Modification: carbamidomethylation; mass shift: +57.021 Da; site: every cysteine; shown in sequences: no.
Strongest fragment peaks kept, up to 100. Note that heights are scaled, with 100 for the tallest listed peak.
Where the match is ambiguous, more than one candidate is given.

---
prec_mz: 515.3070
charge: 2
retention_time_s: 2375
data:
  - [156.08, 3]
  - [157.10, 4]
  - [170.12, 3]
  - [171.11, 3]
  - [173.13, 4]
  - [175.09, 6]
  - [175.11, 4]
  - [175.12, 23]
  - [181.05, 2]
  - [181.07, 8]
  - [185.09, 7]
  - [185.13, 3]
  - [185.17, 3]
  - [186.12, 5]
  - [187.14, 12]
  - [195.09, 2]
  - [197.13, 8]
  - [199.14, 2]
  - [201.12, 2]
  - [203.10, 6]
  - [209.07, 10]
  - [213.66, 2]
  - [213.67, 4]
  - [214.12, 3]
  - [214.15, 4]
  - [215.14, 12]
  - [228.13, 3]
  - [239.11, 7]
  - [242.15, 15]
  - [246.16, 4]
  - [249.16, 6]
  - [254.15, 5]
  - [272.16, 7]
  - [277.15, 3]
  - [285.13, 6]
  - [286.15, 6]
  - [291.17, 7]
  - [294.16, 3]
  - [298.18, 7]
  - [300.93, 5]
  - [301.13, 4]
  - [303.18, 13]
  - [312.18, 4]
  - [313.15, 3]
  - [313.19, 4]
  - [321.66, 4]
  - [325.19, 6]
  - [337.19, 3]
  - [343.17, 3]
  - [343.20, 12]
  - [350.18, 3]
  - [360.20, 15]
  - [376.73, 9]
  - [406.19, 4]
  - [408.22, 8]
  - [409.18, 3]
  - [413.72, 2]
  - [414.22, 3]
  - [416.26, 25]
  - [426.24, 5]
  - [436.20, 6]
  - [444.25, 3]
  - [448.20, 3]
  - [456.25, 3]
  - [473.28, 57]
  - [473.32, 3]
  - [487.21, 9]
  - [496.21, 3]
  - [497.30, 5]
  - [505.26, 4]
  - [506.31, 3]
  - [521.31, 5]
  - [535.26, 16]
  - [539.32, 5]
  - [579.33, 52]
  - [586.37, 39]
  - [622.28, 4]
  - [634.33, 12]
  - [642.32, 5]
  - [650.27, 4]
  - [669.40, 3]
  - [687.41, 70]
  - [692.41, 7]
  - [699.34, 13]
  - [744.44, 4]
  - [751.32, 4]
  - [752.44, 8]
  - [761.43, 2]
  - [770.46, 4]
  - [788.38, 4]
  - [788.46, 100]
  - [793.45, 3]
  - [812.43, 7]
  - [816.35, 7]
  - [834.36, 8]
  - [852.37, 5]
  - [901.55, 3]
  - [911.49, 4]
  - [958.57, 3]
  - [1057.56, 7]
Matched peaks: internal-GI (171.11) | internal-TT-CO (175.11) | y1 (175.12) | internal-TT-H2O (185.09) | internal-IT-CO (187.14) | internal-IT-H2O (197.13) | internal-TT (203.10) | a3 (214.15) | internal-IT (215.14) | internal-LN (228.13) | b3 (242.15) | y2 (246.16) | internal-GIT-H2O (254.15) | internal-GIT (272.16) | b4-H2O (325.19) | y3-NH3 (343.17) | b4 (343.20) | y3 (360.20) | b5-H2O (426.24) | b5 (444.25) | y4-NH3 (456.25) | y4 (473.28) | b6-H2O (539.32) | y5 (586.37) | y6-H2O (669.40) | y6 (687.41) | y7-H2O (770.46) | y7 (788.46) | y8 (901.55) | y9 (958.57)
Ranked matches:
1. AGITTILNAR (prob. 99%)
Modifications: none
Error: +1.6 ppm
Matched intensity: 51%
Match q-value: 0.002
Stretches of unproven order: none

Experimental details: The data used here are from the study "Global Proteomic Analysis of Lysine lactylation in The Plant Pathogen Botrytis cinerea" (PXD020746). Mycelia grown in YEPD, lysed in urea buffer, TCA/acetone precipitated, trypsin digested, high-pH reverse-phase fractionated, anti-lactyllysine immunoaffinity enriched; nanoLC C18 reversed-phase, Q Exactive Orbitrap data-dependent MS/MS. The sample: organism: Botrytis cinerea; strain: B05.10; material: mycelium; genotype: wild type; medium: YEPD; extract: anti-lactyllysine enriched tryptic peptides. Protease: trypsin. Fragmentation by HCD; spectra measured on Q Exactive HF.